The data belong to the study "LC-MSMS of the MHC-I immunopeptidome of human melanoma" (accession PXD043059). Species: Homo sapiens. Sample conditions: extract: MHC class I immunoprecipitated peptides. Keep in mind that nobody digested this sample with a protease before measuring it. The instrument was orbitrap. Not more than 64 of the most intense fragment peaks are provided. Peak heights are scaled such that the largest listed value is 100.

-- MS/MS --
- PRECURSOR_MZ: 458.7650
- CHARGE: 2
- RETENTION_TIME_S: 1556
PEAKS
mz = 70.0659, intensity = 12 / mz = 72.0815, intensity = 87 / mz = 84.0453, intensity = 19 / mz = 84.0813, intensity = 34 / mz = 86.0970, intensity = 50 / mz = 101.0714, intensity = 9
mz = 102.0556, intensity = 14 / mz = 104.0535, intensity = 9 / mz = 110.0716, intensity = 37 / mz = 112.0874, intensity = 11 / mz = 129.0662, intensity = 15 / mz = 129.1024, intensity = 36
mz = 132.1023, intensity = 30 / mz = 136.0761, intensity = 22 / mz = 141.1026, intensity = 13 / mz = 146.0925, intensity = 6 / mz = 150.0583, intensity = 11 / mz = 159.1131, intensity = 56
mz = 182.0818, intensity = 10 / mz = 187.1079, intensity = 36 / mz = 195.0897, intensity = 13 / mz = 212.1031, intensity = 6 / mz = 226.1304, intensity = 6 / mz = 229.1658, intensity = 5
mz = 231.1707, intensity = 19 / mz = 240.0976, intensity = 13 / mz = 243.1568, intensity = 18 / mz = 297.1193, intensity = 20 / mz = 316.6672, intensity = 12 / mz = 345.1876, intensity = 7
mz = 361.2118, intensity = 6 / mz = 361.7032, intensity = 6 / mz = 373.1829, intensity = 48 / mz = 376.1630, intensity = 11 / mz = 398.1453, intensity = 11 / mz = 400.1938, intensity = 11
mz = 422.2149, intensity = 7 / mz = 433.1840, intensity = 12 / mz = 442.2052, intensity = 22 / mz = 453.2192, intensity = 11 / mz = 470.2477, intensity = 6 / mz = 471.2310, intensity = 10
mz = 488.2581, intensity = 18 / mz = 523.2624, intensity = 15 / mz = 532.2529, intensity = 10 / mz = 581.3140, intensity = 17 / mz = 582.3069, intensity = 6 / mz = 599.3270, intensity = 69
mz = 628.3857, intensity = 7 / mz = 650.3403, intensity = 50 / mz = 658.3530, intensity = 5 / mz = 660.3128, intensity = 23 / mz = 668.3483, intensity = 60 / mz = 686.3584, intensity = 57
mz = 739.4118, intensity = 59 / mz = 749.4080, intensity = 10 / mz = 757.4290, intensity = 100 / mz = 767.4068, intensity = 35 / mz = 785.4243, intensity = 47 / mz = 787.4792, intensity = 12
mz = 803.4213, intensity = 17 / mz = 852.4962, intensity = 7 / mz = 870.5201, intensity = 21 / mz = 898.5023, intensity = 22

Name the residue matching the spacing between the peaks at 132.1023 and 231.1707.
The difference is 99.0684, which corresponds to valine (V), residue mass 99.0684.

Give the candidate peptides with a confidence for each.
ENRAKSVL
Estimated probability: 0.99
Alternative assignments: none close

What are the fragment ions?
132.10 = y1; 231.17 = y2; 787.48 = y7; 400.19 = b3; 471.23 = b4; 599.33 = b5; 686.36 = b6; 785.42 = b7; 453.22 = b4-H2O; 581.31 = b5-H2O; 668.35 = b6-H2O; 102.06 = a1; 757.43 = a7; 72.08 = V immonium; 84.05 = E-H2O immonium; 84.08 = K-NH3 immonium; 86.10 = L/I immonium; 112.09 = R-NH3 immonium